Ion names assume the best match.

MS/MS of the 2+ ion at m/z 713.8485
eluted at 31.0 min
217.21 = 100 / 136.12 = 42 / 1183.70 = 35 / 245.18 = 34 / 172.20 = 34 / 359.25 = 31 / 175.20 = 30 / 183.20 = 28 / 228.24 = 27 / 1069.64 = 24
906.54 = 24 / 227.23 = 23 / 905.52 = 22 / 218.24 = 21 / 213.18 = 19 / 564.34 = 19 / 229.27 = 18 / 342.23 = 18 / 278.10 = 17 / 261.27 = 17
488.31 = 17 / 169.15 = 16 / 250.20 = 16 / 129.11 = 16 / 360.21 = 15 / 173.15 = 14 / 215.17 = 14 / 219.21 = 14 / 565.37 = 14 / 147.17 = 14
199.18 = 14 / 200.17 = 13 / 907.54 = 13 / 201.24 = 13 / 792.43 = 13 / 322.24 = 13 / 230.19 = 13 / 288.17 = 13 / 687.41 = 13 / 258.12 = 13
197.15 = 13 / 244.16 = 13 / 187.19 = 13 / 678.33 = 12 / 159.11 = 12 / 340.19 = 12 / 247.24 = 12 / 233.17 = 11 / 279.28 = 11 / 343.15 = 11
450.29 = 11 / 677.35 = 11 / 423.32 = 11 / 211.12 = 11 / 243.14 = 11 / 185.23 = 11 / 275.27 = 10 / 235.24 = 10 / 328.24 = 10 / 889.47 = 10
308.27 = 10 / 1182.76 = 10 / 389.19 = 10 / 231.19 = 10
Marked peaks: y1 (175.20), y2 (322.24), y3 (450.29), y4 (564.34), y5 (677.35), y7 (905.52), y9 (1182.76), b2 (245.18), b3 (359.25), b2-18 (227.23), b3-17 (342.23), a2 (217.21), immonium Y (136.12)
Best hit: MLNYNNLNQFR (prob. 99%)
Cleavages seen: 8 of 10; Specificity: one end was not made by the enzyme; Residues whose order the peaks leave open: M1-L2

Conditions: The origin of the sample is Apis mellifera. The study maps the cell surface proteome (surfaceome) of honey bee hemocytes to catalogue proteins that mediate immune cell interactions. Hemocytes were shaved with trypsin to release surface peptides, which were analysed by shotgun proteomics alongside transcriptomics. Experimental condition: material: hemocytes; extract: cell-surface tryptic shaving peptides. The protease here was trypsin. Run on Orbitrap Exploris 240, fragmented with HCD. Fragment masses are of low resolution, good to about 0.5 m/z.